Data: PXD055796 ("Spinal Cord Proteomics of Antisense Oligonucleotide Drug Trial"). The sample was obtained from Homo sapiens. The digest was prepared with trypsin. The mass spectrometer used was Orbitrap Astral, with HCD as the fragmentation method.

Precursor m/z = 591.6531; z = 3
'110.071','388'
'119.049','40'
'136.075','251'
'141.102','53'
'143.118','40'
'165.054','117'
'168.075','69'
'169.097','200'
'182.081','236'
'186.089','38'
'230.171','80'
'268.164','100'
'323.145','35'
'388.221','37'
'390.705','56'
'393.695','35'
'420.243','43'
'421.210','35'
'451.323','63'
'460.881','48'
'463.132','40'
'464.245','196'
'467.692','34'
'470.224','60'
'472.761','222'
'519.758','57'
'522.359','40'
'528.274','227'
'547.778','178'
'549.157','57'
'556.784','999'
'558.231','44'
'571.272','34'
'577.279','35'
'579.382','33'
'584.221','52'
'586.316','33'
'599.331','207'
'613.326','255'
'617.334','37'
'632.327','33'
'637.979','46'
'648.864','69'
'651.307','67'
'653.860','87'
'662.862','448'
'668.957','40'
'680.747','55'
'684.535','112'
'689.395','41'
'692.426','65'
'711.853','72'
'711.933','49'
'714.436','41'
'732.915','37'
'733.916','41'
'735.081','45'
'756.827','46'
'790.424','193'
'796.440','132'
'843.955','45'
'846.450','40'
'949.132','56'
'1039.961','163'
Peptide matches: {"(tmtpro)-VEAADHQGIVPAVY": 0.99}
Elemental formula: C74[13C]7H126N18[15N]2O24
Calculated monoisotopic mass: 1771.9429 Da
Precursor error: -3.1 ppm
Bond coverage: 7 of 13
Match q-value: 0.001
Protein match: Spectrin alpha chain, erythrocytic 1 (SPTA1, P02549)
Organism: Homo sapiens
Order taken from the database: V1-D5, P11-V13
Fragment matches: 182.081 = y_1 | 790.424 = b_5 | 464.245 = b_6(2+) | 528.274 = b_7(2+) | 556.784 = b_8(2+) | 613.326 = b_9(2+) | 662.862 = b_10(2+) | 796.440 = b_13(2+) | 519.758 = b_7-NH3(2+) | 547.778 = b_8-H2O(2+) | 653.860 = b_10-H2O(2+) | 141.102 = internal-PA-CO | 169.097 = internal-PA | 186.089 = internal-QG | 268.164 = internal-VPA | 323.145 = internal-HQG | 110.071 = imm(H) | 136.075 = imm(Y)